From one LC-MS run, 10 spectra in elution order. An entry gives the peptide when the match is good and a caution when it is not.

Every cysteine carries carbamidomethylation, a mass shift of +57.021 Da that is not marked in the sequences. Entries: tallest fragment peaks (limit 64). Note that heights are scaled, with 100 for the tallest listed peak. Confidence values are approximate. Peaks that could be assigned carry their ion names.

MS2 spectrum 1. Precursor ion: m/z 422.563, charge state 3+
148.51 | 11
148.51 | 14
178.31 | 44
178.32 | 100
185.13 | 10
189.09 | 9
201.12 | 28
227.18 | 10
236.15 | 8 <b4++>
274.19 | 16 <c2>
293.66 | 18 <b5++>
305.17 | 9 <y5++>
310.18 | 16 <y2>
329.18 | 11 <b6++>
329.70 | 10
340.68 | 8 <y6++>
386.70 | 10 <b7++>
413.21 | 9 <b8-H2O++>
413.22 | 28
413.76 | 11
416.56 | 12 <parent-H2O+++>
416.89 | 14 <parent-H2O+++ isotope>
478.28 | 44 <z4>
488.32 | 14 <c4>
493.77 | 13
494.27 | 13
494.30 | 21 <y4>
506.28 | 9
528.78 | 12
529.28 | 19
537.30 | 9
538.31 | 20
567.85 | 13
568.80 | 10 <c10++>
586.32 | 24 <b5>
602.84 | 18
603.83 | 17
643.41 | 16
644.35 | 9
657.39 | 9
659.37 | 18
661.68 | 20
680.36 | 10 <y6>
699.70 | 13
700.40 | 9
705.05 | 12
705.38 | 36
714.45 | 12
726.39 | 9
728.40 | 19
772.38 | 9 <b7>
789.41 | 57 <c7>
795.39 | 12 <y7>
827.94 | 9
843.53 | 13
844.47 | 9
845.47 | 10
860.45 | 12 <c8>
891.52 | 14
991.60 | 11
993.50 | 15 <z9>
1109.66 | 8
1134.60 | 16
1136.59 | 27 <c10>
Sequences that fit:
* KQLTDADALYK (prob. 99%)
Intensity explained: 36%

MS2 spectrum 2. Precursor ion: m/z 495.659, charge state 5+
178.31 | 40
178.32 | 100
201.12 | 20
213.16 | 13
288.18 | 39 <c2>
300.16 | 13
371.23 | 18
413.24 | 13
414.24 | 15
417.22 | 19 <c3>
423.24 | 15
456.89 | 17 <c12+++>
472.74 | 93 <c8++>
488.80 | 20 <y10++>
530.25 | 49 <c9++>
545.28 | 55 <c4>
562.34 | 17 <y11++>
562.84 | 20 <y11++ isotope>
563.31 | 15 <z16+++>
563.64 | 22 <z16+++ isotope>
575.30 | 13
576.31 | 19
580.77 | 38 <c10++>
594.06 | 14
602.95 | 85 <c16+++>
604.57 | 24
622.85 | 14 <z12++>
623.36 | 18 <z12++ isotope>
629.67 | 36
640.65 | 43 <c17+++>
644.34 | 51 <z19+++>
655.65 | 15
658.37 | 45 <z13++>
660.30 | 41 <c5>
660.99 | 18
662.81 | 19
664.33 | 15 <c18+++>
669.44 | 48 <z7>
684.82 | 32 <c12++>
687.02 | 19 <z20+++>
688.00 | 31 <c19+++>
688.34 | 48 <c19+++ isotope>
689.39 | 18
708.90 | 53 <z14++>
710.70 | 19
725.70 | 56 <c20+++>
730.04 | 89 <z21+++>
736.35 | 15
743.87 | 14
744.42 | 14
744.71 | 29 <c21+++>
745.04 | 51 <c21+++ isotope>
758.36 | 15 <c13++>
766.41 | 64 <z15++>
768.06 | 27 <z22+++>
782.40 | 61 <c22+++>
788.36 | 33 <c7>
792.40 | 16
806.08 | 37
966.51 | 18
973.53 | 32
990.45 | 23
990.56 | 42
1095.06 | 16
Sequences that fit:
* RNEQDAGRDTAHFGPHLAALGLK (prob. 99%)
Intensity explained: 67%

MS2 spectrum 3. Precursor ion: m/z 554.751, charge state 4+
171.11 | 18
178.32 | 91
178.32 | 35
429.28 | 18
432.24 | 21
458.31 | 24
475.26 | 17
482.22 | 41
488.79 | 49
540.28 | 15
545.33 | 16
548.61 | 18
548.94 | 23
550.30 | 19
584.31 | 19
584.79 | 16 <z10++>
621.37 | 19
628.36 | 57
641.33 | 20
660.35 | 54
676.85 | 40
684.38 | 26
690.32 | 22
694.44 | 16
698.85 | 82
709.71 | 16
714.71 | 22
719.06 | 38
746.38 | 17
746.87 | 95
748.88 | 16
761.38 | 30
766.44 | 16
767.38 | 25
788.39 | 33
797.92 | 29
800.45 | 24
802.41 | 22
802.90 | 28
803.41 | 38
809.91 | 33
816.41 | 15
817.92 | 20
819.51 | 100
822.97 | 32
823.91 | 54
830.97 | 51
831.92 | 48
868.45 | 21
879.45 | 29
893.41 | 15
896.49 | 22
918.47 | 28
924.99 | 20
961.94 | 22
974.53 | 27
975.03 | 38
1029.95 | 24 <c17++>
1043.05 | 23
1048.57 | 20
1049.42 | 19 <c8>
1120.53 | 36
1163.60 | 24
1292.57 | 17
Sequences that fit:
* YDHREDTDYYSHAGALFR (prob. 60%)
* anything else (prob. 40%)

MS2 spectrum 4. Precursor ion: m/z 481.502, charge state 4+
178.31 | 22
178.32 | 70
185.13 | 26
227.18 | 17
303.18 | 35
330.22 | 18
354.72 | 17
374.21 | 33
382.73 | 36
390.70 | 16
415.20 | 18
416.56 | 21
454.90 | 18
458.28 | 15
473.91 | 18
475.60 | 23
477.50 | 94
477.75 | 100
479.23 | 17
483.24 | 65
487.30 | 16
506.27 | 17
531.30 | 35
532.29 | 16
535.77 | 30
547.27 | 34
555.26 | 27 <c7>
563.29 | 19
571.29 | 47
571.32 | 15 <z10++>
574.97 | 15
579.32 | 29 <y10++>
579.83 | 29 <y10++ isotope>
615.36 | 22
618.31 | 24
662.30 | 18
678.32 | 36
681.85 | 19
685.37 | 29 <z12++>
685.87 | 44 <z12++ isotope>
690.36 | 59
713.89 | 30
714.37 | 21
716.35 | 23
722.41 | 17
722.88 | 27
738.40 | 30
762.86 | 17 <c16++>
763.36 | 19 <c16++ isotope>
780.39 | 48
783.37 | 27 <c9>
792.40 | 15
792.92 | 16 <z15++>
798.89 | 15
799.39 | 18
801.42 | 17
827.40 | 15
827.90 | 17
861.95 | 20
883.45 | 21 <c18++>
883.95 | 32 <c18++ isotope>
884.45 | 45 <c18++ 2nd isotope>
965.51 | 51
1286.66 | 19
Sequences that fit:
* AGGHGTGEVNAEGLAWLKR (prob. 90%)
Intensity explained: 19%

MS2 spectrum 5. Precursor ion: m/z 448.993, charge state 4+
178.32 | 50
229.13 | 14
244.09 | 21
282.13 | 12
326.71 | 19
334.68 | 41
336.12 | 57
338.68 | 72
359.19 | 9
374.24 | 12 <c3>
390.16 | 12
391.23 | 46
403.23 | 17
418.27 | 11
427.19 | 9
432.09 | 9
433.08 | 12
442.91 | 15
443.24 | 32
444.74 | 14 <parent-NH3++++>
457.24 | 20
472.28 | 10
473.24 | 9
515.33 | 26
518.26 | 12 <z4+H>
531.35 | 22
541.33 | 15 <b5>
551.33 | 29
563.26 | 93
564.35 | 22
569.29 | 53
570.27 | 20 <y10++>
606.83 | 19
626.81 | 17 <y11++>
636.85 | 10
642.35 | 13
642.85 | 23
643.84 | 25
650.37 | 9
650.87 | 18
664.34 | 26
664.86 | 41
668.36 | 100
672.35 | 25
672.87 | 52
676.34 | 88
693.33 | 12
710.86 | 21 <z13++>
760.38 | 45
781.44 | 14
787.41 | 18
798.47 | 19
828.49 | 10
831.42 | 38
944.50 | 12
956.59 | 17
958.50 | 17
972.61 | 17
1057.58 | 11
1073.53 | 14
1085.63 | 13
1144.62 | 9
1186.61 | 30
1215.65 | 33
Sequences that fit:
* KIDAILSSMSITDDRK (prob. 90%)
Intensity explained: 7%
Likely co-fragmented peptide: DKPDLVICDLR, charge 3, m/z 448.57; its peaks: 403.23 -> y3; 563.26 -> y4; 569.29 -> b5; 668.36 -> b6; 676.34 -> y5; 781.44 -> b7

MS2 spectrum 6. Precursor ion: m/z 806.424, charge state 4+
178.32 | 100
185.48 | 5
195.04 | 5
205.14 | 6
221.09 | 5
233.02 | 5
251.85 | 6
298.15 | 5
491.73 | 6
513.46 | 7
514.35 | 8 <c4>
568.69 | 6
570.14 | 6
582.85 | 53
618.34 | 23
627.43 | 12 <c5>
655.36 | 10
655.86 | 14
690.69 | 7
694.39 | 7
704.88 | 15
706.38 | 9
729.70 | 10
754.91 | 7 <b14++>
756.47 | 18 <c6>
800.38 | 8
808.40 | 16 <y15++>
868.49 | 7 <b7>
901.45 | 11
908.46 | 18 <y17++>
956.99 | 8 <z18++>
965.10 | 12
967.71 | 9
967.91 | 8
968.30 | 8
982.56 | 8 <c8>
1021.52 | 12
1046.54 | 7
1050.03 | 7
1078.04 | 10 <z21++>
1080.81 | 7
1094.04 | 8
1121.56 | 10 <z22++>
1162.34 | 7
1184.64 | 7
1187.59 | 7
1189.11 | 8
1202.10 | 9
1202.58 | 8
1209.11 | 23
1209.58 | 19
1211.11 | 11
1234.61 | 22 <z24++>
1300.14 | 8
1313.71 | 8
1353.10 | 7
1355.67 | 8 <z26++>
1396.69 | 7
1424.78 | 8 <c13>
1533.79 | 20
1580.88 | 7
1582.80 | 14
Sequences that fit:
* LINRLEEPSGGQITVDGEEVTALDANGLRR (prob. 90%)
Intensity explained: 21%

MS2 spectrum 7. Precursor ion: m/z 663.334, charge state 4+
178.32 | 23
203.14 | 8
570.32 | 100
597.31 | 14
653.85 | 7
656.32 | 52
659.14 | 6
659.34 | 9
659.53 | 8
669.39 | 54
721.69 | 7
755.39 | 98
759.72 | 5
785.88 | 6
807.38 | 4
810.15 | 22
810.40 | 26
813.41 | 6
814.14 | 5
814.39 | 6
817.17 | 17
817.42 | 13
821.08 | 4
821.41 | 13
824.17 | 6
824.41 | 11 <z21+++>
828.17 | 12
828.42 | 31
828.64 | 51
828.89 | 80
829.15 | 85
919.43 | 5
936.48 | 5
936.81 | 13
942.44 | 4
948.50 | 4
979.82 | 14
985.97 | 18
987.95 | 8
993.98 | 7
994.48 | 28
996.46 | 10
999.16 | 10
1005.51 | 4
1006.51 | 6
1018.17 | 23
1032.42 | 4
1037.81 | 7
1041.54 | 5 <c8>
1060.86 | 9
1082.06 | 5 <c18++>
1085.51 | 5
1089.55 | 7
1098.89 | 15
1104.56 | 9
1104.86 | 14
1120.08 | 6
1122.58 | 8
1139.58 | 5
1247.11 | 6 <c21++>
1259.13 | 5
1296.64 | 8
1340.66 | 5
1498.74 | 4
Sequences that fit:
* YREALVEYLSAHLDKLDEDSQR (prob. 60%)
* anything else (prob. 40%)

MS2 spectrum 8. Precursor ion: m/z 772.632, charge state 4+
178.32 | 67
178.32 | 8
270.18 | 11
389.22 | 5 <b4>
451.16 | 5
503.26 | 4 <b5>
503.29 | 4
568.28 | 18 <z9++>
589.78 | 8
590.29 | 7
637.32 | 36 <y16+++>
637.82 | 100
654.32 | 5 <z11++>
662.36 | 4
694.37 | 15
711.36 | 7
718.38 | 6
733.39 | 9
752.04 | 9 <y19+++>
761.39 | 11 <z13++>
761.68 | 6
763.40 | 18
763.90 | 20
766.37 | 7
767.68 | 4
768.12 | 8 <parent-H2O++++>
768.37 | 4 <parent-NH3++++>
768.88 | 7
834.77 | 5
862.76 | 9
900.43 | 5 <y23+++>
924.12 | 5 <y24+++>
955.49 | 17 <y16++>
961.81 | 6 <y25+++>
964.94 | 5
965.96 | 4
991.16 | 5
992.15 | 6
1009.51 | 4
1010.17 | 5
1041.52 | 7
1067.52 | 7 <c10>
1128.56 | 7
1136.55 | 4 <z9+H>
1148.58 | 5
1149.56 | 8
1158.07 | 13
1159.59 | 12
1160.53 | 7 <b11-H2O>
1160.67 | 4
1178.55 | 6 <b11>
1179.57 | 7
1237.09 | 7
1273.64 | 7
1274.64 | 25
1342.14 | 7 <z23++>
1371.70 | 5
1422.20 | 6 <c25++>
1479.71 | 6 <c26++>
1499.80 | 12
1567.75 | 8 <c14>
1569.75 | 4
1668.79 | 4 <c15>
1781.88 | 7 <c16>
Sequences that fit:
* GFLANPYASEQPQFTITAQNVEQYKDK (prob. 99%)
Intensity explained: 29%

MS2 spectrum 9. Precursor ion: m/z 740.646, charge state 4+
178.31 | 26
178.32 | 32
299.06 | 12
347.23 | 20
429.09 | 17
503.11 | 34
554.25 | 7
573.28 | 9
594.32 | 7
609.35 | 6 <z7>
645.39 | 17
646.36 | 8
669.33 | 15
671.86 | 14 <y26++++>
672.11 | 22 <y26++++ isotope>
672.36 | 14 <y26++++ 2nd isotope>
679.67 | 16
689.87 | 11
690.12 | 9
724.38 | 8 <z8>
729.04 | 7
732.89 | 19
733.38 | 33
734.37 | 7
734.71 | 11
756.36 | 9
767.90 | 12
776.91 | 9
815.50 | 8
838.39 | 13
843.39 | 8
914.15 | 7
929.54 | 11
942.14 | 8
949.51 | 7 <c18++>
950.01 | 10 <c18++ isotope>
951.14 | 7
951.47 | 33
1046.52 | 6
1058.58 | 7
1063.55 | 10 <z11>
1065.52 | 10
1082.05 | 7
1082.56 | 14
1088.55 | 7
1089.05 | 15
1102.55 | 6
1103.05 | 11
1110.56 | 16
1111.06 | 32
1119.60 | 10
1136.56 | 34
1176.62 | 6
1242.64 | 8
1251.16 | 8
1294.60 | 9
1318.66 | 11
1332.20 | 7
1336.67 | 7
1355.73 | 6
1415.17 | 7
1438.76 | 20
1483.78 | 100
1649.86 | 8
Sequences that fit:
* GFAPAEVDPIGYHAITKLEPLDAPAAAPK (prob. 60%)
* anything else (prob. 40%)

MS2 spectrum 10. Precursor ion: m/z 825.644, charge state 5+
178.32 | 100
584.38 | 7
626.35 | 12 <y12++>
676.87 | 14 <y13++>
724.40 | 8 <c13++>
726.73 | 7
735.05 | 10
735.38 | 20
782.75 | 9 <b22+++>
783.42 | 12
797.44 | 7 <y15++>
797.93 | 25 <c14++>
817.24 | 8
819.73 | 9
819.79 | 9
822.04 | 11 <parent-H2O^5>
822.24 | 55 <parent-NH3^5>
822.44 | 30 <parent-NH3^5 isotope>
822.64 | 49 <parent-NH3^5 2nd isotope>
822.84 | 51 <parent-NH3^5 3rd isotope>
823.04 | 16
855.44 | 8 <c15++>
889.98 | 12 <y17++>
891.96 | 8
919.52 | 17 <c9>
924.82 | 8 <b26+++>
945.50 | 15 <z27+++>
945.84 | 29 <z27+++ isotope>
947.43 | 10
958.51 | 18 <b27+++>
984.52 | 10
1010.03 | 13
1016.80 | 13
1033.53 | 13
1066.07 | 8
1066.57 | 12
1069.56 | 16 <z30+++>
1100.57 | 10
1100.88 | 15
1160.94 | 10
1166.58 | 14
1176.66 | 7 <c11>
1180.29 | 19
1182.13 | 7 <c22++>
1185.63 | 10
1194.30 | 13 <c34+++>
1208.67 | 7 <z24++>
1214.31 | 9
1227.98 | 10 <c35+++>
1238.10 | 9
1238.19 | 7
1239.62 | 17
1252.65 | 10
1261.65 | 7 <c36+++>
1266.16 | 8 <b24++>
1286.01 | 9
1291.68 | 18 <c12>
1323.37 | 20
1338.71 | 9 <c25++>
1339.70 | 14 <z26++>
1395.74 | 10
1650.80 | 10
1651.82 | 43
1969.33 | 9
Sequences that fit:
* AVAIDTFALEKDRFDSPLTAIANAQLTPHIAGNTTTAIR (prob. 90%)
Intensity explained: 49%

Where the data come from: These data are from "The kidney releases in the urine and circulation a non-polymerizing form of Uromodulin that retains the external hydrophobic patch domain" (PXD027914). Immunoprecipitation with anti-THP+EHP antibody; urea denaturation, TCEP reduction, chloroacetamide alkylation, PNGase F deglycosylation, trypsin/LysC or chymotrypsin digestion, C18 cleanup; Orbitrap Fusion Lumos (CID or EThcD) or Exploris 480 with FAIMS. Sample details: organism: Homo sapiens; method: Orbitrap Fusion Lumos, trypsin digest, EThcD. Digestion was done with trypsin. Method used for fragmentation: EThcD.